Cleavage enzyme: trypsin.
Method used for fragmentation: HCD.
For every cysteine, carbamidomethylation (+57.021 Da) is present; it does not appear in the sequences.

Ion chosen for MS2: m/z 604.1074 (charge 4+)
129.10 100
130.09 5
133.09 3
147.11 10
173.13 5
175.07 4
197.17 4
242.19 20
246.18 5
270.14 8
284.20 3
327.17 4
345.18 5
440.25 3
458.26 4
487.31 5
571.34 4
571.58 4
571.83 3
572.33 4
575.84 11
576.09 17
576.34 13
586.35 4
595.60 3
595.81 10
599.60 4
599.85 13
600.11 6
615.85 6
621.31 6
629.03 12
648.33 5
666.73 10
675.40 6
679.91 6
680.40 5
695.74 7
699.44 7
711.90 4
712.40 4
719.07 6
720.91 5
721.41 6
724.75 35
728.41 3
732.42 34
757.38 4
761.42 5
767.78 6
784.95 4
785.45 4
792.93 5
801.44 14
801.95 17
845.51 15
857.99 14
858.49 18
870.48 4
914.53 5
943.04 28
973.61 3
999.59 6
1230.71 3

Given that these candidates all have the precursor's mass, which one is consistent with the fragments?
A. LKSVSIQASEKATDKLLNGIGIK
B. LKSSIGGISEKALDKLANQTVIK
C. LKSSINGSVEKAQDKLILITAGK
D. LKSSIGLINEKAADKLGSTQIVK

D, peptide LKSSIGLINEKAADKLGSTQIVK.

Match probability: 99%
Assignments: 129.10 is y1-H2O, 130.09 is y1-NH3, 147.11 is y1, 175.07 is internal SS, 242.19 is b2, 246.18 is y2, 284.20 is internal IGL, 345.18 is internal SSIG, 487.31 is y9^2+, 571.34 is y5-NH3, 571.83 is y11-NH3^2+, 572.33 is y16^3+, 575.84 is y22^4+, 576.09 is y22^4+ 13C, 576.34 is y22^4+ 13C2, 586.35 is b6, 599.60 is parent-H2O^4+, 599.85 is parent-NH3^4+, 600.11 is parent-NH3^4+ 13C, 615.85 is y12^2+, 629.03 is y18^3+, 666.73 is y19^3+, 675.40 is y6, 679.91 is y13^2+, 695.74 is y20^3+, 699.44 is b7, 711.90 is b14-H2O^2+, 712.40 is b14-NH3^2+, 720.91 is b14^2+, 721.41 is b14^2+ 13C, 724.75 is y21^3+, 732.42 is y7, 784.95 is b15^2+, 785.45 is b15^2+ 13C, 792.93 is y15-NH3^2+, 801.44 is y15^2+, 801.95 is y15^2+ 13C, 845.51 is y8, 857.99 is y16^2+, 858.49 is y16^2+ 13C, 914.53 is y17^2+, 943.04 is y18^2+, 973.61 is y9, 999.59 is y19^2+, 1230.71 is y12